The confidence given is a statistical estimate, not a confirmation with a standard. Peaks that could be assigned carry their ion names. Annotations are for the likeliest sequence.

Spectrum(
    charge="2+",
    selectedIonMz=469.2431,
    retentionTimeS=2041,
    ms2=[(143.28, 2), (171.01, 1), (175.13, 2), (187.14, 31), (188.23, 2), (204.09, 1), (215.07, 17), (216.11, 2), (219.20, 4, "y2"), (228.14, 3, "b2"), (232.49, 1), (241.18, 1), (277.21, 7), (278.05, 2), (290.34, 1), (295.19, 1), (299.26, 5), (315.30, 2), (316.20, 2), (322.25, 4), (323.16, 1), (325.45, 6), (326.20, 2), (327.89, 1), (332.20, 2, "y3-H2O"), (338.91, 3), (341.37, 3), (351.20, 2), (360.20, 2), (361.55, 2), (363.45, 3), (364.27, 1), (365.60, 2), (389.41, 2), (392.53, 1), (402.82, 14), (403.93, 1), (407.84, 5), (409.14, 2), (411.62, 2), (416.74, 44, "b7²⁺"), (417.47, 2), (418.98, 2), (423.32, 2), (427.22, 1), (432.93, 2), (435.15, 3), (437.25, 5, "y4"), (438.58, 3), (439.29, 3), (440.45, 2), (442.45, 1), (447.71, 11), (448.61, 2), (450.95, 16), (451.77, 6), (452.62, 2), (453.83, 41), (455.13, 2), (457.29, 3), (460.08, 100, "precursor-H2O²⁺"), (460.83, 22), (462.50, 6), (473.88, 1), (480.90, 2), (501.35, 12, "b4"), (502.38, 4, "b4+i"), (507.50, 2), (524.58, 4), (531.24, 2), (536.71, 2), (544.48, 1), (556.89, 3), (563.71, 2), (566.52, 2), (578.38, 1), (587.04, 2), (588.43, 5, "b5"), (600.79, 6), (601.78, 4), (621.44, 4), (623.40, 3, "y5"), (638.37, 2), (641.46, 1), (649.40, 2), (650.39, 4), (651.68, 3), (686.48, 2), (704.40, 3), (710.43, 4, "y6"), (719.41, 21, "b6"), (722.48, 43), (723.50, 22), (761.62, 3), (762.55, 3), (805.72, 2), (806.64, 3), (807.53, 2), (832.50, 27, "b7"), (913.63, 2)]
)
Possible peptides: {"KVSWSMLS": 0.98}
Modified residues: none
Calculated mass: 936.4739 Da
Precursor error: -2.4 ppm
Matched intensity: 36%
Protein match: Large ribosomal subunit protein uL4m (Tb11.02.3810, Q385G8)
Protein's organism: Trypanosoma brucei
Measured neutral mass: 936.472 Da

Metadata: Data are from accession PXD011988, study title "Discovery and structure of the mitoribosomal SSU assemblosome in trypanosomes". The sample derives from Trypanosoma brucei brucei TREU927. For digestion, trypsin was used. The peptides were measured on LTQ Orbitrap Elite. Expect fragment mass errors of up to 0.5 m/z.